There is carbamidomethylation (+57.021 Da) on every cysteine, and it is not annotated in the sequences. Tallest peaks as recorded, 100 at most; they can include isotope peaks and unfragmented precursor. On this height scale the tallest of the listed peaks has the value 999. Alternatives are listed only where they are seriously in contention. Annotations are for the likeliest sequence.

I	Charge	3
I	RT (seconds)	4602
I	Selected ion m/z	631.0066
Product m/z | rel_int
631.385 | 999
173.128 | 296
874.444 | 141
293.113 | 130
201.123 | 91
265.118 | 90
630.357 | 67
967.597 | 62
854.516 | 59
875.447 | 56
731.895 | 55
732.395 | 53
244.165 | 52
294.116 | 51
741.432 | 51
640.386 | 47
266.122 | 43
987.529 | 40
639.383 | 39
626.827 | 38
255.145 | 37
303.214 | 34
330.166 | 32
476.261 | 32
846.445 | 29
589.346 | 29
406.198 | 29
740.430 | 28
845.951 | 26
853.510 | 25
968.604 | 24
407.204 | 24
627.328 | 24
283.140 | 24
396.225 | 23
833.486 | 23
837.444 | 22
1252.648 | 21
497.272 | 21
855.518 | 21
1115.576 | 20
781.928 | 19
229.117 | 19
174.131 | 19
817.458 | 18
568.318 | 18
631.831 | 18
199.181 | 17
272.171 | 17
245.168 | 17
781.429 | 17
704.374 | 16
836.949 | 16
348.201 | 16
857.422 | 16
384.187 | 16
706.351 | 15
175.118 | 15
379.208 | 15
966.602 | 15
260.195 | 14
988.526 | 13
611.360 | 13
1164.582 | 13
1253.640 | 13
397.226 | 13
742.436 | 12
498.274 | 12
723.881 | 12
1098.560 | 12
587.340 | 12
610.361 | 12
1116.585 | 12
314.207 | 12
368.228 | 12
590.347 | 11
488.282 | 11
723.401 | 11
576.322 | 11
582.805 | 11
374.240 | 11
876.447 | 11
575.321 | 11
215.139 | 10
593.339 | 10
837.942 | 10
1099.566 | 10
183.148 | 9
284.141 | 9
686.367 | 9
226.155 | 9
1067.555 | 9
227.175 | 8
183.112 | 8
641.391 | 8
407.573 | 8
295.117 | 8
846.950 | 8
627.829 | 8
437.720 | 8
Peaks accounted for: 260.195 is y2 +LK | 374.240 is y3 +N | 488.282 is y4 +N | 706.351 is y6 +SM | 874.444 is y8 +PA | 987.529 is y9 +L | 1252.648 is y11 +HQ | 626.827 is y11 2+ | 731.895 is y13 2+ +PI | 781.429 is y14 2+ +V | 845.951 is y15 2+ +E | 201.123 is b2 +TV | 330.166 is b3 +E | 593.339 is b11 2+ | 857.422 is y8-NH3 | 1098.560 is y10-NH3 | 836.949 is y15-H2O 2+ | 837.444 is y15-NH3 2+ | 183.112 is b2-H2O | 173.128 is a2 | 229.117 is VE internal | 348.201 is PIH internal | 379.208 is IHQ internal | 476.261 is PIHQ internal | 589.346 is PIHQL internal | 174.131 is a2 isotope | 590.347 is PIHQL internal isotope | 627.328 is y11 2+ isotope | 627.829 is y11 2+ 2nd isotope | 732.395 is y13 2+ isotope | 781.928 is y14 2+ isotope | 837.942 is y15-NH3 2+ isotope | 846.445 is y15 2+ isotope | 846.950 is y15 2+ 2nd isotope | 875.447 is y8 isotope | 876.447 is y8 2nd isotope | 988.526 is y9 isotope | 1099.566 is y10-NH3 isotope | 1253.640 is y11 isotope
Interpretation: TVEVPIHQLPASMNNLK
Confidence in the match: 0.99
Chemical formula: C83H139N23O25S | Precursor mass error: -2.8 ppm | Share of listed intensity explained: 34% | Bond coverage: 10 of 16 | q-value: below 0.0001 | From protein: Transmembrane protein with metallophosphoesterase domain (TMPPE, Q6ZT21) | Residues: 192-208 | Organism: Homo sapiens | Observed mass: 1889.998 Da | Residues whose order the peaks leave open: T1-V2, P5-I6, H7-Q8, P10-A11, S12-M13, L16-K17
Further peaks fit a co-eluting peptide: YEILTPNAIPK, 2+, precursor 629.85. Ions: 244.165 is y2 | 293.113 is b2 | 406.198 is b3 | 639.383 is y6 | 740.430 is y7 | 853.510 is y8 | 966.602 is y9

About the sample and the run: Species sampled: Homo sapiens. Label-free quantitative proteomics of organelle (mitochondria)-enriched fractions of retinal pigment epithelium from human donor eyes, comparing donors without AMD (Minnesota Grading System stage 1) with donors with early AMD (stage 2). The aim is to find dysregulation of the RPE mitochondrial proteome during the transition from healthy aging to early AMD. Sample details: material: retinal pigment epithelium, organelle-enriched fraction; clinical group: early AMD (Minnesota Grading System stage 2). The peptides come from proteins digested with trypsin. Instrument | Orbitrap Fusion Lumos.